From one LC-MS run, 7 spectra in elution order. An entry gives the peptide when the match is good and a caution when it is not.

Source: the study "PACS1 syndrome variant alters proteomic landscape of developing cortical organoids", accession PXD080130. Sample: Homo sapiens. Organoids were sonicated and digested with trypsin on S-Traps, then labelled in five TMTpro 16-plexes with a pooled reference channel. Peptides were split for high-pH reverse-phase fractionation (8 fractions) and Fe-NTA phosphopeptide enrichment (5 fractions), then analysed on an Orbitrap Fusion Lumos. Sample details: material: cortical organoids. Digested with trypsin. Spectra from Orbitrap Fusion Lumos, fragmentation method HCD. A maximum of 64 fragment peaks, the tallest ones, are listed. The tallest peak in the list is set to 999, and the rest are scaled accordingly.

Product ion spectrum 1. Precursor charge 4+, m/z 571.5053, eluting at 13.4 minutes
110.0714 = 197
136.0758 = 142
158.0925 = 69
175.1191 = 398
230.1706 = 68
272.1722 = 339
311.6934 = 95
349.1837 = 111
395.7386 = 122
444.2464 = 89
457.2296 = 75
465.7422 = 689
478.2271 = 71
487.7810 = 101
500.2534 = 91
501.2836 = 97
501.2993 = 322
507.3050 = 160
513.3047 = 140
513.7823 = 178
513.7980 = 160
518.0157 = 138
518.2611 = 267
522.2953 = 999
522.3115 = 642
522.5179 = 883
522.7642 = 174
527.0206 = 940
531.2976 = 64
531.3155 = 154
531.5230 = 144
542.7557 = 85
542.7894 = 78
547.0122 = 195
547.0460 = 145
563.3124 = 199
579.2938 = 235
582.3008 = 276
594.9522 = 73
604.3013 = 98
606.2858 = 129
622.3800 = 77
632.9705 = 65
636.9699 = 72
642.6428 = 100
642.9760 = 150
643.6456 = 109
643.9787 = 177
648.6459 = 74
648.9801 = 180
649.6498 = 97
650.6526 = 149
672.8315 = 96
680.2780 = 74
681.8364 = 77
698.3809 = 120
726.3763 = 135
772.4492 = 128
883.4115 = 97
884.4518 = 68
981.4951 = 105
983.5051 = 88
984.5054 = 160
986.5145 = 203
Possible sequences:
* [+304.2071]-GGSGYHS[+79.9663]RS[+79.9663]PARQESSR: 0.98
Molecular formula: C80[13C]7H142N30[15N]2O36P2; Backbone bonds with an ion: 7 of 16; Source protein: Serine/arginine repetitive matrix protein 2 (SRRM2, Q9UQ35); Position in protein: 1816-1832; Organism: Homo sapiens; Precursor neutral mass: 2281.992 Da; Order taken from the database: G1-G4, H6-S9, P10-R12
Assignments: y8²⁺ at 465.7422, y1 at 175.1191, int PARQE at 582.3008, b4 at 563.3124, imm(H) at 110.0714, parent-H3PO4⁴⁺ at 547.0122, imm(Y) at 136.0758, b5 at 726.3763, y5 at 606.2858, a5 at 698.3809, y3 at 349.1837, y9-H3PO4²⁺ at 500.2534, y8-NH3²⁺ at 457.2296, y4 at 478.2271, y1-NH3 at 158.0925

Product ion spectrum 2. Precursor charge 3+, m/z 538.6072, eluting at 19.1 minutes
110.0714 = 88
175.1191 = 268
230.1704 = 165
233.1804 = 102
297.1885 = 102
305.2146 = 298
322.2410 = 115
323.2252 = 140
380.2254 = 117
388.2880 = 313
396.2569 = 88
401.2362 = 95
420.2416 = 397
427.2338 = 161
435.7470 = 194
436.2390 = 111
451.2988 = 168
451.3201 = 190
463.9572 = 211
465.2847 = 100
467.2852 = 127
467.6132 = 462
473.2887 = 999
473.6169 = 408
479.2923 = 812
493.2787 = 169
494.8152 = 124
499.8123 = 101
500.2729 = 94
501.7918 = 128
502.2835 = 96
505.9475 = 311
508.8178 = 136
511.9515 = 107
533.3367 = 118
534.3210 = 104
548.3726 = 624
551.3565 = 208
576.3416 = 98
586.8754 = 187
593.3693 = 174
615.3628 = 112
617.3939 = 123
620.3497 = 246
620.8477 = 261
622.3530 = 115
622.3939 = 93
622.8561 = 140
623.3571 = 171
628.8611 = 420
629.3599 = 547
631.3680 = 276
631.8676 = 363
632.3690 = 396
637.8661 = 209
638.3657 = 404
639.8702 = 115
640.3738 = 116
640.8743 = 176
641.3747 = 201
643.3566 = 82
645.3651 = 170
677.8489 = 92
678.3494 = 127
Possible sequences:
* [+304.2071]-DRPAGS[+79.9663]RDTVR: 0.50
* [+304.2071]-DRPAGSRDT[+79.9663]VR: 0.40
Same sequence; the site is what is uncertain.
Source protein: Zinc finger and BTB domain-containing protein 42 (ZBTB42, B2RXF5); Position in protein: 55-65; Organism: Homo sapiens; Precursor neutral mass: 1612.800 Da
Assignments for the first candidate: b1 at 420.2416, parent-H3PO4³⁺ at 505.9475, tag ion at 305.2146, y1 at 175.1191, b6-H3PO4²⁺ at 435.7470, b2 at 576.3416, b5²⁺ at 401.2362

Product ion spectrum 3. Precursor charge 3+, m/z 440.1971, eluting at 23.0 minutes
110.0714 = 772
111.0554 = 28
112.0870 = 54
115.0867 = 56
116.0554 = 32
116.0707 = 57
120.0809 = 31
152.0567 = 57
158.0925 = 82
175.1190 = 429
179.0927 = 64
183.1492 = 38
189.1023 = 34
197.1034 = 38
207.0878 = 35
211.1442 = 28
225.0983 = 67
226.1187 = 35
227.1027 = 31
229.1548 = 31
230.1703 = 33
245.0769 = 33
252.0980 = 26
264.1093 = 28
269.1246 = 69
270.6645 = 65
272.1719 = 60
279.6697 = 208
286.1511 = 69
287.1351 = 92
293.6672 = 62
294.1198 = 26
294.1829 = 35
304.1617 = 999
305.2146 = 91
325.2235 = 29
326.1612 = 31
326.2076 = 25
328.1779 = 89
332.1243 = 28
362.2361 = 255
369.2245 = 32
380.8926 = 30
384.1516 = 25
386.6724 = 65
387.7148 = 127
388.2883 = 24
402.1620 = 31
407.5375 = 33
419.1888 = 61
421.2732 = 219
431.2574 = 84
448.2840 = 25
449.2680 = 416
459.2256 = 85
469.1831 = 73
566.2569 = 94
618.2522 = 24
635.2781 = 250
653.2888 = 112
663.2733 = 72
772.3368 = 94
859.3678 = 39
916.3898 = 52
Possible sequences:
* [+304.2071]-GSHS[+79.9663]FDER: 0.99
Molecular formula: C46[13C]7H81N14[15N]2O21P; Backbone bonds with an ion: 7 of 7; Source protein: Transcription factor HIVEP2 (HIVEP2, P31629); Position in protein: 562-569; Organism: Homo sapiens; Precursor neutral mass: 1317.569 Da; Order taken from the database: none
Assignments: y2 at 304.1617, imm(H) at 110.0714, y1 at 175.1190, b2 at 449.2680, b1 at 362.2361, y5-H3PO4 at 635.2781, a2 at 421.2732, y4 at 566.2569, y6-H3PO4 at 772.3368, y2-NH3 at 287.1351, tag ion at 305.2146, b4-H3PO4²⁺ at 328.1779, b6-H3PO4²⁺ at 459.2256, b2-H2O at 431.2574, y1-NH3 at 158.0925, y2-H2O at 286.1511, int SH at 225.0983, y6-H3PO4²⁺ at 386.6724, b3²⁺ at 293.6672, y3 at 419.1888, imm(R-NH3) at 112.0870, y7-H3PO4 at 859.3678, int SH-CO at 197.1034, int SH-H2O at 207.0878, int DE at 245.0769, parent-H3PO4³⁺ at 407.5375, y3-NH3 at 402.1620, imm(F) at 120.0809

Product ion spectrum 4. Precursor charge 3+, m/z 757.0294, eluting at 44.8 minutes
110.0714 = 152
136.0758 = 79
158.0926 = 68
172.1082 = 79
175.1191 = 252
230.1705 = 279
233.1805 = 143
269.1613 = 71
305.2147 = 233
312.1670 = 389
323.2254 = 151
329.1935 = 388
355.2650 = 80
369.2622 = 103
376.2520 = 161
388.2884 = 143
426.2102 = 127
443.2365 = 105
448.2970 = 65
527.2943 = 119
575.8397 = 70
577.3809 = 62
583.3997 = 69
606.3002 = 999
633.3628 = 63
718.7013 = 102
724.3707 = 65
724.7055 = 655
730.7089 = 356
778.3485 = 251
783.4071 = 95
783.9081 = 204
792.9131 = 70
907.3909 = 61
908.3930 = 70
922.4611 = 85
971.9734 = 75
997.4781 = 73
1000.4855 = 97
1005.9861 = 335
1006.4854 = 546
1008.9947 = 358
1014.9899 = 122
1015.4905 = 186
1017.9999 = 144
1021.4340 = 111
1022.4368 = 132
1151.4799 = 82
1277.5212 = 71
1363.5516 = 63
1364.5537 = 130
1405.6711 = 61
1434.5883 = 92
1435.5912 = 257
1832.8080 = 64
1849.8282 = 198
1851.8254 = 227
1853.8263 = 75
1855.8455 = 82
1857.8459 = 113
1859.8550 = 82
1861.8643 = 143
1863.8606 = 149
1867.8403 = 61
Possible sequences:
* [+304.2071]-K[+304.2071]ASGS[+79.9663]ENEGDYNPGR: 0.95
Molecular formula: C79[13C]14H148N23[15N]4O36P; Backbone bonds with an ion: 9 of 14; Source protein: DNA topoisomerase 2-beta (TOP2B, Q02880); Position in protein: 1548-1562; Organism: Homo sapiens; Precursor neutral mass: 2268.066 Da; Order taken from the database: A2-S3, G4-E6, G9-D10, P13-G14
Assignments: y5 at 606.3002, y3-NH3 at 312.1670, y3 at 329.1935, y1 at 175.1191, y7 at 778.3485, tag ion at 305.2147, y9+i at 1022.4368, y4-NH3 at 426.2102, y9 at 1021.4340, y4 at 443.2365, b1²⁺ at 369.2622, b10-H3PO4²⁺ at 783.4071, y14-H3PO4 at 1434.5883, imm(Y) at 136.0758, b6-H3PO4²⁺ at 575.8397, y1-NH3 at 158.0926, b3²⁺ at 448.2970, parent-H3PO4³⁺ at 724.3707, y13-H3PO4 at 1363.5516, y8 at 907.3909

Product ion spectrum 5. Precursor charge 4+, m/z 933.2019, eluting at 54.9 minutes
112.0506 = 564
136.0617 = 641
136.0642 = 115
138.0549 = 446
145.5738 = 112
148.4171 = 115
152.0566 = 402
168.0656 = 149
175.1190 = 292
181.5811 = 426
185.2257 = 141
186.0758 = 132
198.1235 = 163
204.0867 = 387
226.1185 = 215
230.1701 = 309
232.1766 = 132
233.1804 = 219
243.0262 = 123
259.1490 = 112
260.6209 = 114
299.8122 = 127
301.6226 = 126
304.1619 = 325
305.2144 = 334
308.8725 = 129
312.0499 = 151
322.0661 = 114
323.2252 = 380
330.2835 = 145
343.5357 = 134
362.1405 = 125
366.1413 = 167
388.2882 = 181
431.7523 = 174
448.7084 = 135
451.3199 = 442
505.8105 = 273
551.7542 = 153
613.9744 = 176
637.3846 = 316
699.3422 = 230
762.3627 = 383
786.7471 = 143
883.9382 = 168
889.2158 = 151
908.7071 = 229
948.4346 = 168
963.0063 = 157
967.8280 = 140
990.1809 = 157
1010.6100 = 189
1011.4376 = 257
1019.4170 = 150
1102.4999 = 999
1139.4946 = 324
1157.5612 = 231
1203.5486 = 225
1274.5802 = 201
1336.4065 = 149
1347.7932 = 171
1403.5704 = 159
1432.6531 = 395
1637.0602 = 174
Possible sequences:
* [+304.2071]-K[+304.2071]SADAGSQK[+304.2071]DS[+79.9663]DDSAATPQDETVEER: 0.45
* [+304.2071]-K[+304.2071]SADAGS[+79.9663]QK[+304.2071]DSDDSAATPQDETVEER: 0.40
Same sequence; the site is what is uncertain.
Source protein: Triple functional domain protein (TRIO, O75962); Position in protein: 1808-1833; Organism: Homo sapiens; Precursor neutral mass: 3728.778 Da
Assignments for the first candidate: y9 at 1102.4999, y13 at 1432.6531, y6 at 762.3627, tag ion at 305.2144, y2 at 304.1619, y1 at 175.1190, b4²⁺ at 505.8105, parent-H3PO4⁴⁺ at 908.7071, y10 at 1203.5486, y11 at 1274.5802, b4 at 1010.6100, y9²⁺ at 551.7542

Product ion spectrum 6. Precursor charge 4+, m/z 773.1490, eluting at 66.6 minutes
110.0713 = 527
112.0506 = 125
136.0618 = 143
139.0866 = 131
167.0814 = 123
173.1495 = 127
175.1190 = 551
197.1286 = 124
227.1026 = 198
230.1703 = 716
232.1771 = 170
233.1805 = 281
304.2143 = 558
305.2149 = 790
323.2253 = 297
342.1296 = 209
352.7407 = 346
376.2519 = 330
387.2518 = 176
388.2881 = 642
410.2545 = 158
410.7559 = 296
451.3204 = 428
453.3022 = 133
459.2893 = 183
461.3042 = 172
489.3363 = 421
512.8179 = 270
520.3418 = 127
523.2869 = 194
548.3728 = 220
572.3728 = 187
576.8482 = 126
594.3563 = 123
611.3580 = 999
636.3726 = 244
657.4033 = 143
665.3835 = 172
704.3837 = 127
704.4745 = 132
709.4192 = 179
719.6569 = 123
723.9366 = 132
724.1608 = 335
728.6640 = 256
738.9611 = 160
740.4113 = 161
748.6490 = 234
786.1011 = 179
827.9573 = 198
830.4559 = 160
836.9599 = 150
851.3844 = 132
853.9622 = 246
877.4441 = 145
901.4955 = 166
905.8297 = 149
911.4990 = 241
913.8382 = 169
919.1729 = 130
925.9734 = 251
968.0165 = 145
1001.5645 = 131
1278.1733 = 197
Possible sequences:
* [+304.2071]-SK[+304.2071]AEQS[+79.9663]PVSSDVEVSS[+79.9663]PK[+304.2071]R: 0.95
Molecular formula: C107[13C]21H218N28[15N]6O48P2; Backbone bonds with an ion: 5 of 18; Source protein: Zinc finger protein 423 (ZNF423, Q2M1K9); Position in protein: 599-617; Organism: Homo sapiens; Precursor neutral mass: 3088.567 Da; Order taken from the database: S1-E4, S6-S16
Assignments: b6-H3PO4²⁺ at 611.3580, tag ion at 305.2149, y2²⁺ at 304.2143, y1 at 175.1190, y3²⁺ at 352.7407, b4²⁺ at 512.8179, b11-H3PO4²⁺ at 853.9622, parent-H3PO4⁴⁺ at 748.6490, b8-H3PO4²⁺ at 709.4192, y4-H3PO4²⁺ at 387.2518, y13-H3PO4²⁺ at 836.9599, b13-H3PO4²⁺ at 968.0165, y13-NH3²⁺ at 877.4441, y3 at 704.4745, b5²⁺ at 576.8482, y8-H3PO4²⁺ at 594.3563

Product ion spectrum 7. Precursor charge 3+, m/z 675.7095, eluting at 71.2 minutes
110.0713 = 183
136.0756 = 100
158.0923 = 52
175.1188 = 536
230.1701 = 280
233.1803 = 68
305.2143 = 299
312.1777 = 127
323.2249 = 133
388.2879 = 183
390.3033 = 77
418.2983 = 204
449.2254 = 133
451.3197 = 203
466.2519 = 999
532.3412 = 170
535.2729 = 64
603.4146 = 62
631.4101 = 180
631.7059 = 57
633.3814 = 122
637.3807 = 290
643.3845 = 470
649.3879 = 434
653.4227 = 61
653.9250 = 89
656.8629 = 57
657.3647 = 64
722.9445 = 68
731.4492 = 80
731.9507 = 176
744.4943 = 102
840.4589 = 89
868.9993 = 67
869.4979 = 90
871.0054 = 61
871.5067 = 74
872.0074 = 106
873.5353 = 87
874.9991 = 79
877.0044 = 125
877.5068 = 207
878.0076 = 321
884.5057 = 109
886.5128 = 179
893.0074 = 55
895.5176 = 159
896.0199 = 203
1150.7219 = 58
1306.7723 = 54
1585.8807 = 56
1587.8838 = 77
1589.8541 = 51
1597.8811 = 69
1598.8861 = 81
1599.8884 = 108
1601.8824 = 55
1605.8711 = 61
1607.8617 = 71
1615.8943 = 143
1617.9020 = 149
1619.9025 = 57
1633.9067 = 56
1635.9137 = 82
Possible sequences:
* [+304.2071]-LNVLEK[+304.2071]SS[+79.9663]PGHR: 0.98
Molecular formula: C73[13C]14H148N21[15N]4O27P; Backbone bonds with an ion: 9 of 11; Source protein: Elongation factor 1-delta (EEF1D, P29692); Position in protein: 112-123; Organism: Homo sapiens; Precursor neutral mass: 2024.107 Da; Order taken from the database: S7-S8, P9-G10
Assignments: y4 at 466.2519, y1 at 175.1188, int EK[+304.2071]S at 649.3879, tag ion at 305.2143, b1 at 418.2983, imm(H) at 110.0713, b3 at 631.4101, b2 at 532.3412, y4-NH3 at 449.2254, y2 at 312.1777, b4 at 744.4943, b6²⁺+i at 653.9250, b5 at 873.5353, b8-H3PO4²⁺ at 731.4492, a1 at 390.3033, y5-H3PO4 at 535.2729, a3 at 603.4146, b6²⁺ at 653.4227, y1-NH3 at 158.0923